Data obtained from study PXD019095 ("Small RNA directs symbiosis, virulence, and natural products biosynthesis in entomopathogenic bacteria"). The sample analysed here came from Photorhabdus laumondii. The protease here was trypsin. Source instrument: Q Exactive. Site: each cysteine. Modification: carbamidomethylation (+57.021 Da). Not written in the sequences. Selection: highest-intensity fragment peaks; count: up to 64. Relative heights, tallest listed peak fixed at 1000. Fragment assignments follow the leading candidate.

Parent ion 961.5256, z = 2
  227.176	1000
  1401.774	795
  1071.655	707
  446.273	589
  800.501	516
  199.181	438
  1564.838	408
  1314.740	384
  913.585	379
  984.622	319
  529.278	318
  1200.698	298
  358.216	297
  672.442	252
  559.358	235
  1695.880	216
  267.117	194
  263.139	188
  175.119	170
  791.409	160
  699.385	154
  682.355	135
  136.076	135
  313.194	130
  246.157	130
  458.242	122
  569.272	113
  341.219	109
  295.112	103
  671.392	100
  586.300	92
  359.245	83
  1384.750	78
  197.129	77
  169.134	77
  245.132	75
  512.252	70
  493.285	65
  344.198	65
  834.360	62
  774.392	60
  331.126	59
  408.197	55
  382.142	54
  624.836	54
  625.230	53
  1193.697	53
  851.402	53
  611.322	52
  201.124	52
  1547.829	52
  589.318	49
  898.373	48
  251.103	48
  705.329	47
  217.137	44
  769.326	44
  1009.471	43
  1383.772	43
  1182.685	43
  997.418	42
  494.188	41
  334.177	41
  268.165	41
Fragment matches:
ion	m/z
imm Y	136.076
y1	175.119
a2	199.181
IS internal	201.124
LM-CO internal	217.137
b2	227.176
LM internal	245.132
y2	246.157
YS internal	251.103
MY-CO internal	267.117
MY internal	295.112
SNE internal	331.126
b3	358.216
y3	359.245
MYS internal	382.142
LMY internal	408.197
y4	446.273
YSNE internal	494.188
y5	559.358
y6	672.442
b6-NH3	705.329
y7	800.501
b7	851.402
y8	913.585
y9	984.622
b9	1009.471
y10	1071.655
y11-H2O	1182.685
y11	1200.698
y12	1314.740
y13-H2O	1383.772
y13-NH3	1384.750
y13	1401.774
y14	1564.838
y15	1695.880
ID: ILMYSNESAIQLISLAR
Probability correct: 99%
Theoretical neutral mass: 1921.0343 Da
Error: +1.2 ppm
Backbone bonds with an ion: 15 of 16
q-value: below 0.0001
Taxon: Photorhabdus laumondii
Observed mass: 1921.037 Da